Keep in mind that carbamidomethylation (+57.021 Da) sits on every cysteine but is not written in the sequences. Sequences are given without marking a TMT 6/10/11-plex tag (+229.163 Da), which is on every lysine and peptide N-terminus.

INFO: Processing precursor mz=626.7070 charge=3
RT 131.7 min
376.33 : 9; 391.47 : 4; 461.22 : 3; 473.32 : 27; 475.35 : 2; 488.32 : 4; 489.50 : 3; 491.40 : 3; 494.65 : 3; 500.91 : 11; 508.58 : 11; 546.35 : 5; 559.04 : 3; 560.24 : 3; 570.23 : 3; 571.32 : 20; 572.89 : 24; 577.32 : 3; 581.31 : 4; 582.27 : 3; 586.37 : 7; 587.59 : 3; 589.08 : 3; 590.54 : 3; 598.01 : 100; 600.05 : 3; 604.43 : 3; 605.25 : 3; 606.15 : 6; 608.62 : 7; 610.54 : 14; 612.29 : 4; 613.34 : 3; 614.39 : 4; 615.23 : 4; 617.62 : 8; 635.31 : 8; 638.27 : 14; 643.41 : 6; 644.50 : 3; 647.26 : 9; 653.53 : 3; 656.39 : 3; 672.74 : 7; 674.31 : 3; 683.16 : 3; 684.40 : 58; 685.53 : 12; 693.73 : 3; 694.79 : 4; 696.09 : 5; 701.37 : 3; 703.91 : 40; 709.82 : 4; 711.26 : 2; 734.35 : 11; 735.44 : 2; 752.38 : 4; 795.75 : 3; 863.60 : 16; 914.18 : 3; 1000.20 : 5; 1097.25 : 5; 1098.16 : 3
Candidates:
1. EVLIPPHEVFLVTR [0.99]
Formula: C86[13C]4H145N20[15N]O22
Monoisotopic mass: 1877.0978 Da
Bond coverage: 7 of 13
Protein's organism: Homo sapiens
Order not shown by the fragments: E1-L3, L11-R14
Assignments: 488.32 y4, 500.91 y8^2, 508.58 b7^2, 571.32 b3, 572.89 b8^2, 598.01 y10^2, 635.31 y5, 684.40 b4, 685.53 b4 isotope, 734.35 y6, 735.44 y6 isotope, 863.60 y7

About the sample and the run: In terms of species, the sample is from Homo sapiens. Conditions of this sample: run type: fraction series; material: hiPSC-derived pancreatic endocrine cells and adult pancreatic islets (mixed in TMT pool); extract: basic pH reversed-phase peptide fraction. Proteins were digested with trypsin. The instrument was Orbitrap Fusion, and the fragmentation method was CID. Fragments were measured at unit resolution, so match them within 0.5 m/z.